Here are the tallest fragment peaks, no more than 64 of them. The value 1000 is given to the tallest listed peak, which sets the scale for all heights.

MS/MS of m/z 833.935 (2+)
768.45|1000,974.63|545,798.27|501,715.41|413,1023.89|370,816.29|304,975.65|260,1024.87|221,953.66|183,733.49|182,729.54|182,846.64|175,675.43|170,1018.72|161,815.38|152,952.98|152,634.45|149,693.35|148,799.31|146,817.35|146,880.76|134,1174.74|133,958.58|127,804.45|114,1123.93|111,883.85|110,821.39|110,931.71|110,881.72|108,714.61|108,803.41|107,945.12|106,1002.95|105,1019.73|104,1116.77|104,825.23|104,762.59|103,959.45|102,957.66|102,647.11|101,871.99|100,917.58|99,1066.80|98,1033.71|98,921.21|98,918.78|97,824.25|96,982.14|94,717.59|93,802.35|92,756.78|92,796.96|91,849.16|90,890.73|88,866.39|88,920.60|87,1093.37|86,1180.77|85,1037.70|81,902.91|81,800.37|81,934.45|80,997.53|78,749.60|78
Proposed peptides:
1) EYAESIGALVVETSAK	90%
Explained intensity: 23%; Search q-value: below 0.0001; Protein match: Ras-related protein Rab-31 (Rab31, Q6GQP4); Location: 136-151; Organism: Rattus norvegicus; Order not fixed by the main ion series: E1-E4, S5-I6, V11-K16
Matched peaks:
768.45|1000 <n/a>,974.63|545 <y10>,798.27|501 <n/a>,715.41|413 <n/a>,1023.89|370 <n/a>,816.29|304 <n/a>,975.65|260 <y10 isotope>,1024.87|221 <n/a>,953.66|183 <n/a>,733.49|182 <y7>,729.54|182 <n/a>,846.64|175 <y8>,675.43|170 <b6-H2O>,1018.72|161 <n/a>,815.38|152 <n/a>,952.98|152 <n/a>,634.45|149 <y6>,693.35|148 <b6>,799.31|146 <n/a>,817.35|146 <n/a>,880.76|134 <n/a>,1174.74|133 <y12>,958.58|127 <n/a>,804.45|114 <n/a>,1123.93|111 <n/a>,883.85|110 <n/a>,821.39|110 <b8>,931.71|110 <n/a>,881.72|108 <n/a>,714.61|108 <n/a>,803.41|107 <b8-H2O>,945.12|106 <n/a>,1002.95|105 <n/a>,1019.73|104 <n/a>,1116.77|104 <n/a>,825.23|104 <parent-H2O 2+>,762.59|103 <n/a>,959.45|102 <n/a>,957.66|102 <n/a>,647.11|101 <n/a>,871.99|100 <n/a>,917.58|99 <y9>,1066.80|98 <n/a>,1033.71|98 <n/a>,921.21|98 <n/a>,918.78|97 <n/a>,824.25|96 <n/a>,982.14|94 <n/a>,717.59|93 <n/a>,802.35|92 <n/a>,756.78|92 <n/a>,796.96|91 <n/a>,849.16|90 <n/a>,890.73|88 <n/a>,866.39|88 <n/a>,920.60|87 <n/a>,1093.37|86 <n/a>,1180.77|85 <n/a>,1037.70|81 <n/a>,902.91|81 <n/a>,800.37|81 <n/a>,934.45|80 <b9>,997.53|78 <n/a>,749.60|78 <n/a>

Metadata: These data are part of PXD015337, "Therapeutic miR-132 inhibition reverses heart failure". The sample was taken from Rattus norvegicus. Sample conditions: material: neonatal rat cardiomyocytes, membrane protein fraction. The peptides come from proteins digested with trypsin. The instrument in this experiment was Orbitrap Fusion Lumos. Fragment tolerance: 0.5 m/z.